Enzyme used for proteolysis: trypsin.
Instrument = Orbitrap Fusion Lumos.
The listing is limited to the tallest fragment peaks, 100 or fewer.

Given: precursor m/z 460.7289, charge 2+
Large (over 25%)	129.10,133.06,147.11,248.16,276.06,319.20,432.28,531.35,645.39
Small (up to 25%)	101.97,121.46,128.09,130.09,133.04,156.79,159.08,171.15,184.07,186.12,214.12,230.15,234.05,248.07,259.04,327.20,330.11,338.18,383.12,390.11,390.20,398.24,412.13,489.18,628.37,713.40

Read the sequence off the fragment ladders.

A neutral mass of 919.443 Da follows from the precursor at m/z 460.7289 with charge 2+.

From a start of water plus a proton (19.018), the y ions read from the C-terminal end:
y1 147.11: +128.09 = K
y2 248.16: +101.05 = T
y3 319.20: +71.04 = A
y4 432.28: +113.08 = L/I
y5 531.35: +99.07 = V
y6 645.39: +114.04 = N
Last y -> MH+ (whole peptide): 275.06 = a mass that would fit C(+57.02) + D

The b ions, taken from the N-terminus, build up from a proton (1.007):
b2 276.06: +275.05 = a mass that would fit C(+57.02) + D
b3 390.11: +114.05 = N
b4 489.18: +99.07 = V

That gives {275.05}NVLATK; these steps do not settle the rest. L is written for L/I.

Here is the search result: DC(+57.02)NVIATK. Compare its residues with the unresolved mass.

275.05 Da is DC(+57.02), whose residues add up to 275.058.
Total: 919.443 Da calculated, 919.443 Da from the precursor.

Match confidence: confident, 99%
Identified fragments: 147.11 y1 | 248.16 y2 | 319.20 y3 | 432.28 y4 | 531.35 y5 | 645.39 y6 | 276.06 b2 | 390.11 b3 | 489.18 b4 | 129.10 y1-H2O | 130.09 y1-NH3 | 230.15 y2-H2O | 628.37 y6-NH3 | 248.07 a2 | 186.12 internal NV-CO | 214.12 internal NV | 327.20 internal NVI | 398.24 internal NVIA | 133.04 immonium C(cam)